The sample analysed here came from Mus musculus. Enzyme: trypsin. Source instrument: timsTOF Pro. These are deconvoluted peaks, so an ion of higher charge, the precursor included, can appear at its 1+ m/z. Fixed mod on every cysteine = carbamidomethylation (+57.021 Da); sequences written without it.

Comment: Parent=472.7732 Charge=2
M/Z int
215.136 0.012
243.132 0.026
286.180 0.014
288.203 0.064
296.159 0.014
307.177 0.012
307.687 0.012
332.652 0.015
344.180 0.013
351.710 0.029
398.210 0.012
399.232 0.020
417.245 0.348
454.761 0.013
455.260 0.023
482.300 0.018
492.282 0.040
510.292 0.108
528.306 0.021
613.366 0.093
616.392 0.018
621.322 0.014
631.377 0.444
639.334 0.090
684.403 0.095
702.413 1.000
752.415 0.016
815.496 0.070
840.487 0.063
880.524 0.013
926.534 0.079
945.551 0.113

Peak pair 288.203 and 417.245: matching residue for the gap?
A difference of 129.042 is observed; it matches glutamate (E), residue mass 129.043.

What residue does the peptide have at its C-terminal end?
Arginine (R)

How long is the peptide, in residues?
7 residues in total.

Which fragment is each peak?
288.203 -> y2 | 417.245 -> y3 | 631.377 -> y4 | 702.413 -> y5 | 351.710 -> y5++ | 815.496 -> y6 | 243.132 -> b2 | 528.306 -> b4 | 399.232 -> y3-H2O | 613.366 -> y4-H2O | 684.403 -> y5-H2O | 296.159 -> b3-H2O | 510.292 -> b4-H2O | 639.334 -> b5-H2O | 752.415 -> b6-H2O | 215.136 -> a2 | 344.180 -> int. K(+86.04)E

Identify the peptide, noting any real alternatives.
ELAK(+86.04)EIR (0.90)

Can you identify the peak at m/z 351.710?
The m/z 351.710 peak is y5++, meaning the last 5 residues (AKEIR), charge 2+.